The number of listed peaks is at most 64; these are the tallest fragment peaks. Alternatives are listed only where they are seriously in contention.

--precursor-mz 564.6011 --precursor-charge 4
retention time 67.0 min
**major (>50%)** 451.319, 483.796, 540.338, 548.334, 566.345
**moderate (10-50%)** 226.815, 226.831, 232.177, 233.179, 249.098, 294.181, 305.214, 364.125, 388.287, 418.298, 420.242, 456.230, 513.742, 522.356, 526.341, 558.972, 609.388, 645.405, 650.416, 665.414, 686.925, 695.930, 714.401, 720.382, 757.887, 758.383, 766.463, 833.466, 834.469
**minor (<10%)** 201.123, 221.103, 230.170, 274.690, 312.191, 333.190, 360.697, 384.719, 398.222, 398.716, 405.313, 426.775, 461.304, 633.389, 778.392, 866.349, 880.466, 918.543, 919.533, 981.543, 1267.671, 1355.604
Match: (tmtpro)-DK(tmtpro)NIPLTVTVDK(tmtpro)
ID confidence: high, 99%
PTMs: a TMTpro tag on the N-terminus, a TMTpro tag on K2 and a TMTpro tag on K12
Formula: C83[13C]21H178N18[15N]6O29
Calculated mass: 2254.3718 Da
Explained intensity: 49%
Assigned peaks: int. TV = 201.123; int. PLT-H2O = 294.181; whole tag = 305.214; int. PLT = 312.191; b1+ = 420.242; b2++ = 426.775; y1+ = 451.319; b3++ = 483.796; b4++ = 540.338; y2-H2O+ = 548.334; y2+ = 566.345; b6++ = 645.405; y3+ = 665.414; b7-H2O++ = 686.925; b7++ = 695.930; y4+ = 766.463

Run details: Digestion protease: trypsin. Spectra were acquired on Orbitrap Fusion Lumos.